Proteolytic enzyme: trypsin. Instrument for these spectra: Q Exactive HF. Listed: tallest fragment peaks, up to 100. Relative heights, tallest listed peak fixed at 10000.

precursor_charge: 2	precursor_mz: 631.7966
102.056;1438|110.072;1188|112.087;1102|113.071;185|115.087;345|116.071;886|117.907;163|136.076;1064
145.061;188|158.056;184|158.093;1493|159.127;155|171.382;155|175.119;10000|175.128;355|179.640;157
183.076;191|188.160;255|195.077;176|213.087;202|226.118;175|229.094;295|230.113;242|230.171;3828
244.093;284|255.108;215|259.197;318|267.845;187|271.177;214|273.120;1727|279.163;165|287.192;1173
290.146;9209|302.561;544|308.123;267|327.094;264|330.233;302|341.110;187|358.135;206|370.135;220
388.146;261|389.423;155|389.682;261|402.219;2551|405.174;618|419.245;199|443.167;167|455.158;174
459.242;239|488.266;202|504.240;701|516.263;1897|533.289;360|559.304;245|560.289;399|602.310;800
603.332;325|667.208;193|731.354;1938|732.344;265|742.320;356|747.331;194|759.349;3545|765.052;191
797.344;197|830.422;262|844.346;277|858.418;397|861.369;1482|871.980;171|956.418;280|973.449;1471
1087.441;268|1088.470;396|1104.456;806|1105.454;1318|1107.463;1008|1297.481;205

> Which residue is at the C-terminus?
R, arginine.

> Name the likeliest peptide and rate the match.
#1 (tmt)-GDNNEVDDR (firm)

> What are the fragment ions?
ion	m/z
y1	175.119
y2	290.146
y3	405.174
y4	504.240
y6	747.331
y7	861.369
b1	287.192
b2	402.219
b3	516.263
b5	759.349
b6	858.418
b7	973.449
b8	1088.470
y1-17	158.093
y2-17	273.120
y3-17	388.146
y7-17	844.346
b5-17	742.320
b7-17	956.418
a1	259.197
a3	488.266
a5	731.354
a6	830.422
internal NN	229.094
internal NE	244.093
internal NNE	358.135
Imm-E	102.056
Imm-R-17	112.087
cleaved tag	230.171

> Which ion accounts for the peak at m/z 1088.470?
m/z 1088.470: b8, the first 8 residues (GDNNEVDD), charge 1+.

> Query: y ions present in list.
y1, y2, y3, y4, y6 and y7.

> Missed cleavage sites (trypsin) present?
Missed sites: 0.